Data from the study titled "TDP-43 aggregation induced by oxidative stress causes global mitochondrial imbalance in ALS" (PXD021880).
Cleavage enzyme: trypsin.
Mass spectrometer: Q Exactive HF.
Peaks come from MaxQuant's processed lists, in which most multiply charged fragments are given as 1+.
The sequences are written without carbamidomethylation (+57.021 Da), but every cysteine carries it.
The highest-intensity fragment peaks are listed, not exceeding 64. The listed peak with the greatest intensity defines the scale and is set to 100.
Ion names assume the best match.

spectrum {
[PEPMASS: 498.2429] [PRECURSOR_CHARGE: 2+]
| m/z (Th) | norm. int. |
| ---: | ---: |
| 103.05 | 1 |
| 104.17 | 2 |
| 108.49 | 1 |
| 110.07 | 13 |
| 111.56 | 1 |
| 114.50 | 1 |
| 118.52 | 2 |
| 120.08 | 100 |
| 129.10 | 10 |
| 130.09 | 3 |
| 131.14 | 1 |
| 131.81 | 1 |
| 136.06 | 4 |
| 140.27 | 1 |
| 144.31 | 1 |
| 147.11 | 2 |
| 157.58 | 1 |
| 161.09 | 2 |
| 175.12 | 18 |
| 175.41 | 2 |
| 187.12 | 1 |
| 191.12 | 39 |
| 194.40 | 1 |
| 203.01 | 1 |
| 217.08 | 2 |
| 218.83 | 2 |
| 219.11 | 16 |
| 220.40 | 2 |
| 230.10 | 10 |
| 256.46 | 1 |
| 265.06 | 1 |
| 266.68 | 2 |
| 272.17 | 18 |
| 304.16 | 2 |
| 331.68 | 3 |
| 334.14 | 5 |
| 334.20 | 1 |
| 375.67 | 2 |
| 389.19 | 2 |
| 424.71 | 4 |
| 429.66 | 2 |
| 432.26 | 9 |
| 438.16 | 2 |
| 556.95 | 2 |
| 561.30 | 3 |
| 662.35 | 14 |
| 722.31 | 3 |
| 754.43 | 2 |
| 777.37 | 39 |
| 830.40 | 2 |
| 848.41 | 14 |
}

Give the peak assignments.
175.12: y1
304.16: y2
432.26: y3
561.30: y4
662.35: y5
331.68: y5²⁺
777.37: y6
389.19: y6²⁺
848.41: y7
424.71: y7²⁺
219.11: b2
334.14: b3
830.40: y7-H2O
191.12: a2
217.08: DT internal
120.08: Imm-F

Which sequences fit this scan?
FADTEKER
Probability correct: 99%
Next best: none